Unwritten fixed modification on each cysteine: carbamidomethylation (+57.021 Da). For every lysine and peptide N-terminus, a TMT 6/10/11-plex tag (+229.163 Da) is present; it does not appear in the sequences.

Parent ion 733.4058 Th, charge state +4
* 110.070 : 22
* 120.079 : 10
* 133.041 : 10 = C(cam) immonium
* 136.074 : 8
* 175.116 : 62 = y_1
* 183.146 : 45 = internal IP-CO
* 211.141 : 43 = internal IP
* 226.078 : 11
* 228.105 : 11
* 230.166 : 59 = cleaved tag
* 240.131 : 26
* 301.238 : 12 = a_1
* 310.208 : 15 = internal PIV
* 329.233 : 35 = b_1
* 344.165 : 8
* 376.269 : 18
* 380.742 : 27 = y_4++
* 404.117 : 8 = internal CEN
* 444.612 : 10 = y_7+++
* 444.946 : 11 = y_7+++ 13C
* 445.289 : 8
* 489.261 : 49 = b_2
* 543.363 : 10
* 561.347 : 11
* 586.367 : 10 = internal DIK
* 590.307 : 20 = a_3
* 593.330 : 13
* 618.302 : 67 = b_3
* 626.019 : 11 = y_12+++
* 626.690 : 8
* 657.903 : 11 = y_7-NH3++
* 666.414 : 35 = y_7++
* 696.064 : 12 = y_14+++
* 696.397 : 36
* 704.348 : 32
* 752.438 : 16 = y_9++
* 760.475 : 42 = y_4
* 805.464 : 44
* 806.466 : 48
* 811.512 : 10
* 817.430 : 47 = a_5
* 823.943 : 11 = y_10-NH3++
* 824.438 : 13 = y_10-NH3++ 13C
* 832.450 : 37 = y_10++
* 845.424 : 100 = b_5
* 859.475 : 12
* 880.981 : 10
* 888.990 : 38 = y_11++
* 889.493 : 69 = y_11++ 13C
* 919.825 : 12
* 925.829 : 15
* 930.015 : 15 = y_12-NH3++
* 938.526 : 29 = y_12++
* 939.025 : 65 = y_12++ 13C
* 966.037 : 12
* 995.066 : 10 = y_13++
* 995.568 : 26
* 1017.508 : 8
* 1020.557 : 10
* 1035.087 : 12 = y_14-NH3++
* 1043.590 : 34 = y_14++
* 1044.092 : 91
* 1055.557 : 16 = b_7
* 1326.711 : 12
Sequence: VCENIPIVLCGN(+0.98)KVDIKDR
Chance of being right: 98%
Elemental formula: C119[13C]12H223N30[15N]3O37S2
Precursor error: -13.5 ppm
Explained intensity: 67%
Organism: Mus musculus
Neutral mass: 2929.594 Da
Order not shown by the fragments: N4-I5, G11-N12, K13-D15, I16-D18

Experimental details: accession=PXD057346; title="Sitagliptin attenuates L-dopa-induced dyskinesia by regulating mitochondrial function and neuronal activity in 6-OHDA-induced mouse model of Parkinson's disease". Origin (species): Mus musculus. Conditions of this sample: run type: fraction series; material: striatum; mixed conditions: vehicle + L-dopa and sitagliptin + L-dopa; fraction: fraction 09. Cleavage enzyme: trypsin. The peptide ions were fragmented by HCD; the mass spectrometer was Orbitrap Exploris 240.